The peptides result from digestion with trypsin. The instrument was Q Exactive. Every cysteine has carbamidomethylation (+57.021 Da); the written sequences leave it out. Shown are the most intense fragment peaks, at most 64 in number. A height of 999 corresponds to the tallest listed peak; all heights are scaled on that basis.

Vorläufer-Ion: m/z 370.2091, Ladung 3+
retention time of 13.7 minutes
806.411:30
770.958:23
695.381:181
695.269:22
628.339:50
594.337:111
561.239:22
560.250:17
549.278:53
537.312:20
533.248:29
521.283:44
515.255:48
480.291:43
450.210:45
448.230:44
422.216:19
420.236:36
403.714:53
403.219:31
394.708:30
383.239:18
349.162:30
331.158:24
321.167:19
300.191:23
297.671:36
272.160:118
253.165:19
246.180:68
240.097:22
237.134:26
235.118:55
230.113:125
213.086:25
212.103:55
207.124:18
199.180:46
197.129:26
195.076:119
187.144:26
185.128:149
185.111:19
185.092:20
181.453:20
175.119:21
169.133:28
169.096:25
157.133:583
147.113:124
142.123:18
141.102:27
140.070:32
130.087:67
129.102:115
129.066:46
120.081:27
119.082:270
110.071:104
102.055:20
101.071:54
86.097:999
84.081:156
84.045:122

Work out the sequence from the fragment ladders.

The precursor, m/z 370.2091 with charge state 3+, has neutral mass 1107.605 Da.

Here is the y series, read from the C-terminus and starting from water plus a proton (19.018):
y1 147.113: +128.095 = K
y2 246.180: +99.067 = V
y3 383.239: +137.059 = H
y4 480.291: +97.052 = P
y5 537.312: +57.021 = G
y6 594.337: +57.025 = G
y7 695.381: +101.044 = T
Subtract the last y ion from the whole peptide (MH+): 413.23 = a gap that this step does not resolve

That gives [gap 413.23]TGGPHVK; these steps do not settle the rest.

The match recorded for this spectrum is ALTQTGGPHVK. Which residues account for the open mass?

ALTQ accounts for the 413.23 gap (calc. 413.227).
Its calculated mass is 1107.604 Da, and the precursor gives 1107.605.

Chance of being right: 99%
Fragment matches:
m/z 84.045: immonium Q-NH3
m/z 84.081: immonium K-NH3
m/z 86.097: immonium L/I
m/z 101.071: immonium Q
m/z 110.071: immonium H
m/z 129.102: y1-H2O
m/z 130.087: y1-NH3
m/z 147.113: y1
m/z 157.133: a2
m/z 185.128: b2
m/z 207.124: internal PH-CO
m/z 212.103: internal GGP
m/z 230.113: internal TQ
m/z 235.118: internal PH
m/z 237.134: internal HV
m/z 246.180: y2
m/z 297.671: y6++
m/z 331.158: internal TQT
m/z 349.162: internal GGPH
m/z 383.239: y3
m/z 403.219: y8-H2O++
m/z 403.714: y8-NH3++
m/z 480.291: y4
m/z 537.312: y5
m/z 594.337: y6
m/z 695.381: y7
m/z 806.411: y8-NH3